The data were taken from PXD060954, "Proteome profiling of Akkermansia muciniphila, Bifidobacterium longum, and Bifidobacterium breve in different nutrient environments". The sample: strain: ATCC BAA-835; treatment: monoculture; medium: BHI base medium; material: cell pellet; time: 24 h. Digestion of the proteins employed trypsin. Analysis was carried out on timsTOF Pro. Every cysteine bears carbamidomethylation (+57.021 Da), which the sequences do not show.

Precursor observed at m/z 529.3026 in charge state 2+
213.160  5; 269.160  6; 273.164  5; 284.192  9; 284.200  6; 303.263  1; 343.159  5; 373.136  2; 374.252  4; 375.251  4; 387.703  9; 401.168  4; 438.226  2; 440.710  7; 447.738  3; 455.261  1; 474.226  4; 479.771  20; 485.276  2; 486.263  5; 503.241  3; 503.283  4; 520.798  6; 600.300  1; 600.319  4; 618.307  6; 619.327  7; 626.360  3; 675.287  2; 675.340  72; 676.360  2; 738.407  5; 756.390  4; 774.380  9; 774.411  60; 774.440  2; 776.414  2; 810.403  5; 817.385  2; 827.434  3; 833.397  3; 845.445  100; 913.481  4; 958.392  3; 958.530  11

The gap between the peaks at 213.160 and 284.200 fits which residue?
A difference of 71.040 is observed; it matches alanine (A), residue mass 71.037.

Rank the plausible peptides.
VLAVGDEAKR
Match confidence: 99%
Competing matches: none

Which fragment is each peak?
213.160 is b2, 284.200 is b3, 343.159 is int AVGD, 373.136 is int GDEA, 374.252 is y3, 387.703 is y7(2+), 401.168 is int VGDE, 479.771 is y9(2+), 485.276 is y4-H2O, 486.263 is y4-NH3, 520.798 is p-NH3(2+), 600.319 is y5-H2O, 675.340 is y6, 756.390 is y7-H2O, 774.411 is y7, 827.434 is y8-H2O, 845.445 is y8, 958.530 is y9

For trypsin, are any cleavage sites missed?
The peptide has 1, after K9.

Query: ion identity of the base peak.
m/z 845.445 is labelled y8, which refers to the last 8 residues (AVGDEAKR), charge 1+.

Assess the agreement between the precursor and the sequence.
Theory gives m/z 529.3037; the error is then -2.0 ppm.

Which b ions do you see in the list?
b2 and b3.